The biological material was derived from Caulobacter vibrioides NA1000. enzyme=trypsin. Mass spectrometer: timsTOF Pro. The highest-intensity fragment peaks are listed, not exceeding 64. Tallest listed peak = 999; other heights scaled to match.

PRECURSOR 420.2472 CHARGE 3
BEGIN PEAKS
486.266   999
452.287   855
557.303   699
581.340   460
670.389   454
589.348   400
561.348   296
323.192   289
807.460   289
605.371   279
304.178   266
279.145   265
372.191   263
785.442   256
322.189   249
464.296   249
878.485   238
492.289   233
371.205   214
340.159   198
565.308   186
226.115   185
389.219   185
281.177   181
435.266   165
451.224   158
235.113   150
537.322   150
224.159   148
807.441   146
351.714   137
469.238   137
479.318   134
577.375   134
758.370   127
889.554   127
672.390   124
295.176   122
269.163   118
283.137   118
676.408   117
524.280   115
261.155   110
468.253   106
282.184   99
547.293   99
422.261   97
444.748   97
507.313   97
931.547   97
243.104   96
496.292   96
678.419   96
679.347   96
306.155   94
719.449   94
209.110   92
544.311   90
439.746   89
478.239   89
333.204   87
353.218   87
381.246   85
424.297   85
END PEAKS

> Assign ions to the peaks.
261.155 = y3; 283.137 = int(PQG); 295.176 = b6²⁺; 322.189 = int(LAH); 340.159 = int(PQGG); 351.714 = b7²⁺; 371.205 = y4-H2O; 372.191 = y4-NH3; 381.246 = b4; 389.219 = y4; 439.746 = y9²⁺; 452.287 = b5; 469.238 = y5-NH3; 486.266 = y5; 496.292 = y10²⁺; 557.303 = y6; 561.348 = a6; 581.340 = y12²⁺; 589.348 = b6; 670.389 = y7; 807.441 = y8; 878.485 = y9

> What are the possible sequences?
1) PAVLAHIAPQGGK [99%]

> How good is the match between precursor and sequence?
Since the calculated m/z is 420.2471, the error works out to +0.3 ppm.

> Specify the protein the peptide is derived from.
Acyl-CoA dehydrogenase (CCNA_03184, A0A0H3CAZ0), residues 38 to 50.

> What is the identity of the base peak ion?
The m/z 486.266 peak is y5, meaning the last 5 residues (PQGGK), charge 1+.

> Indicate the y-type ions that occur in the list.
y3, y4, y5, y6, y7, y8, y9, y10 and y12.